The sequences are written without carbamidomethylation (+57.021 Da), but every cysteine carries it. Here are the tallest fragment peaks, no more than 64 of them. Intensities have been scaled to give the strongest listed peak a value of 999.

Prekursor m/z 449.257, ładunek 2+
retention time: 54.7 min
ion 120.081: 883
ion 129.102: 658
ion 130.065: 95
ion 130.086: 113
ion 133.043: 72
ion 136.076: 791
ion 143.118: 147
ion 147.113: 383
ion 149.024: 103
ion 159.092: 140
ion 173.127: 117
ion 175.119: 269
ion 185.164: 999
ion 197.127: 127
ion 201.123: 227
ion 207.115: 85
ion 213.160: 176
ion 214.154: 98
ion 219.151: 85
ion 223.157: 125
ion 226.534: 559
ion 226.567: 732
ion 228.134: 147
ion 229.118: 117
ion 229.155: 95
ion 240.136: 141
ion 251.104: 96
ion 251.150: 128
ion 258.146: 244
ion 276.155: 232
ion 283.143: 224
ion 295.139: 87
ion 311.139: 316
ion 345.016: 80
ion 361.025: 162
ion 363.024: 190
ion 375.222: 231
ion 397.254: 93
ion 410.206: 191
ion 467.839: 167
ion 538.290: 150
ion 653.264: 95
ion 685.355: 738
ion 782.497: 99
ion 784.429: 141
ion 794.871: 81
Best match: IVFYVEK
Conf.: 99%
Chemical formula: C45H68N8O11 | Explained intensity: 61% | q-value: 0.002 | Observed mass: 896.499 Da
Fragment annotation:
147.113 y(1)
276.155 y(2)
375.222 y(3)
538.290 y(4)
685.355 y(5)
784.429 y(6)
213.160 b(2)
129.102 y(1)-H2O
130.086 y(1)-NH3
258.146 y(2)-H2O
185.164 a(2)
201.123 int(VE-CO)
229.118 int(VE)
283.143 int(FY-CO)
311.139 int(FY)
410.206 int(VFY)
120.081 immonium F
136.076 immonium Y

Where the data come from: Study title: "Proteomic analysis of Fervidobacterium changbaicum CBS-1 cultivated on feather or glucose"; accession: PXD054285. The material is from Fervidobacterium changbaicum. Sample details: strain: CBS-1; genome: CP026721. Protease used: trypsin. The peptides were measured on Orbitrap Exploris 480.